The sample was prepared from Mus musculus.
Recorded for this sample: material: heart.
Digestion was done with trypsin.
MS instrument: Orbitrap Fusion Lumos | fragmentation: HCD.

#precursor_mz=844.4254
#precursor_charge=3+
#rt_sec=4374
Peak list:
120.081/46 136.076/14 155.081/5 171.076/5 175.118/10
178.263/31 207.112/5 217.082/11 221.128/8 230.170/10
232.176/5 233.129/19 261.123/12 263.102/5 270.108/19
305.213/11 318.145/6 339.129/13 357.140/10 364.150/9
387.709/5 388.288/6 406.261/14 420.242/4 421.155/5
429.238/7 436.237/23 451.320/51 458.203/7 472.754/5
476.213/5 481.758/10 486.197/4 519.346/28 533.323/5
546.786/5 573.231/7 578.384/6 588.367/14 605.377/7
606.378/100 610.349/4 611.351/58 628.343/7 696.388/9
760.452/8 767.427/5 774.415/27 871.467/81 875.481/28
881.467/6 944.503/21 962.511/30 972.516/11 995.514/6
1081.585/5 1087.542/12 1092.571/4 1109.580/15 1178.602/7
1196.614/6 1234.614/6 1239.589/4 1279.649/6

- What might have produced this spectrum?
  (+304.21)-TLSPGDSFSTFDTPYC(+57.02)K(+304.21) (prob. 0.99)

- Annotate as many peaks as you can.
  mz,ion
120.081,Imm-F
136.076,Imm-Y
155.081,int PG
217.082,int DT
233.129,int PY-CO
261.123,int PY
263.102,int FD
270.108,int PGD
305.213,intact tag
357.140,int SPGD
364.150,int TFD
387.709,y3++
406.261,b1+
421.155,int PYC(+57.02)
436.237,y4++
451.320,y1+
519.346,b2+
578.384,a3+
588.367,b3-H2O+
606.378,b3+
611.351,y2+
760.452,b5+
774.415,y3+
871.467,y4+
875.481,b6+
944.503,b7-H2O+
962.511,b7+
972.516,y5+
1081.585,a8+
1087.542,y6+
1109.580,b8+
1178.602,b9-H2O+
1196.614,b9+
1234.614,y7+
1279.649,b10-H2O+